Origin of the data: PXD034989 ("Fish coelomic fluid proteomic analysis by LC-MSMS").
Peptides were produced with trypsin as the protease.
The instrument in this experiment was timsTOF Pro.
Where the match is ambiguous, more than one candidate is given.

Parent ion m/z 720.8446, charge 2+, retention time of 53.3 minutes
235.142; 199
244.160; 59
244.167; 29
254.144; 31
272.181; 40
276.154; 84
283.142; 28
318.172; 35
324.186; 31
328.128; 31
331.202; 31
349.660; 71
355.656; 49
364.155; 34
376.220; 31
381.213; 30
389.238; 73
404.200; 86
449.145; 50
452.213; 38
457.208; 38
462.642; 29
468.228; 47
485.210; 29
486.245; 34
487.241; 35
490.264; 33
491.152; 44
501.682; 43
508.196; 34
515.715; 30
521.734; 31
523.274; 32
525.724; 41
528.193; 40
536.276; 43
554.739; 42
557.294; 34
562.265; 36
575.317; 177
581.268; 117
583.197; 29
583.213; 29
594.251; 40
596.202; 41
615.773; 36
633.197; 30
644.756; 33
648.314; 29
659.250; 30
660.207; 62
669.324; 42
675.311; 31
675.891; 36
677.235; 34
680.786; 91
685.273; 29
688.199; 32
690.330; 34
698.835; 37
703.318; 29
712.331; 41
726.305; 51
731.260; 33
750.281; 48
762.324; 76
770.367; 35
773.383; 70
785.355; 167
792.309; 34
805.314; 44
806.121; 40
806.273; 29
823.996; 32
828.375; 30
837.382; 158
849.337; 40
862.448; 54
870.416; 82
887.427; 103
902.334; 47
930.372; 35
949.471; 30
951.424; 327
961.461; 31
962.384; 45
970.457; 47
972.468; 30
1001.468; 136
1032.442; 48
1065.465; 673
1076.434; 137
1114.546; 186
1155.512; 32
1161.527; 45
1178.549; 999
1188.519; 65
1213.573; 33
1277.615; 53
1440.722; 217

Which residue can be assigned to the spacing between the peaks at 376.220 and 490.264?
Between the peaks lies a gap of 114.044, matching asparagine (N), for which the residue mass is 114.043.

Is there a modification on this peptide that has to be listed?
Yes. The peptide carries the following: oxidation on M7.

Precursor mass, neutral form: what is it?
With 1.00728 as the proton mass, (m/z − 1.00728) × 2 = 1439.675 Da.

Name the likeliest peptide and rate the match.
  YVLNNDM(ox)WIEK (prob. 0.99)

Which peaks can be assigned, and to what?
y2 at 276.154 | y3 at 389.238 | y4 at 575.317 | y6 at 837.382 | y7 at 951.424 | y8 at 1065.465 | y9 at 1178.549 | y10 at 1277.615 | b3 at 376.220 | b4 at 490.264 | y6-CH4SO at 773.383 | y7-CH4SO at 887.427 | y8-CH4SO at 1001.468 | y9-CH4SO at 1114.546 | y9-NH3 at 1161.527 | y9-NH3++ at 581.268 | b7-NH3 at 849.337 | a2 at 235.142 | precursor-NH3++ at 712.331 | int DM(ox)W at 449.145 | int NNDM(ox) at 491.152

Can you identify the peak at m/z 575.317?
Ion: y4. m/z: 575.317. Corresponds to the last 4 residues (WIEK), charge 1+.

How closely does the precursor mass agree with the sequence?
m/z (calc) = 720.8450; error = -0.6 ppm.